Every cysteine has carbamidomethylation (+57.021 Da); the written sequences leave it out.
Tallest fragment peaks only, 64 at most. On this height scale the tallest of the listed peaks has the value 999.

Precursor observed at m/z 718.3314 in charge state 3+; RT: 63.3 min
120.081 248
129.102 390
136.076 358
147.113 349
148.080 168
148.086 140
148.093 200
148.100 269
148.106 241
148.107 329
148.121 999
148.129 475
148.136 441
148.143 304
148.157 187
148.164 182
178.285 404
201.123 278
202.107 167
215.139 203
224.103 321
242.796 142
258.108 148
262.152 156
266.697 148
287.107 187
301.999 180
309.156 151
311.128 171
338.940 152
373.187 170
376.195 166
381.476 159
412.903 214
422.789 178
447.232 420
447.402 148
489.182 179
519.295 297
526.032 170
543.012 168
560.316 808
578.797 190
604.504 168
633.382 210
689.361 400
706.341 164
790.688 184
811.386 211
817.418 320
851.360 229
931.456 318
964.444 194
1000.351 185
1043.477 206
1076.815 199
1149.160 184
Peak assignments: 262.152 = y_2 +SR | 376.195 = y_3 +N | 447.232 = y_4 +A | 560.316 = y_5 +L | 689.361 = y_6 +E | 817.418 = y_7 +Q | 931.456 = y_8 +N | 851.360 = b_7 | 964.444 = b_8 +L | 1043.477 = y_9-NH3 | 120.081 = immonium F
Candidate: FEM[+15.9949]LNAELEENQELANSR, probability 99%
Elemental formula: C89H141N25O35S
Monoisotopic mass: 2151.9743 Da
Intensity explained: 24%
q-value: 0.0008

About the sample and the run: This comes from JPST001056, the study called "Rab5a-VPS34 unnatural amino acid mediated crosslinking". Sample species: Homo sapiens. The study maps where GTP-bound Rab5a binds the human VPS34 lipid kinase complex II, using a Rab5a mutant carrying the crosslinking unnatural amino acid BrCO6K at position 84. Purified VPS34 alone or complex II was incubated with Rab5a-GTP-BrCO6K. The crosslinked gel band near 126 kDa from each reaction was analysed by LC-MS/MS to identify crosslinked residues. The sample: material: SDS-PAGE gel band of crosslinked product (~126 kDa); treatment: crosslinking with Rab5a(Q79L)-GTP carrying BrCO6K at position 84; crosslinking partner: VPS34 complex II. Peptides were generated by digestion with trypsin. MS used: Orbitrap Fusion Lumos.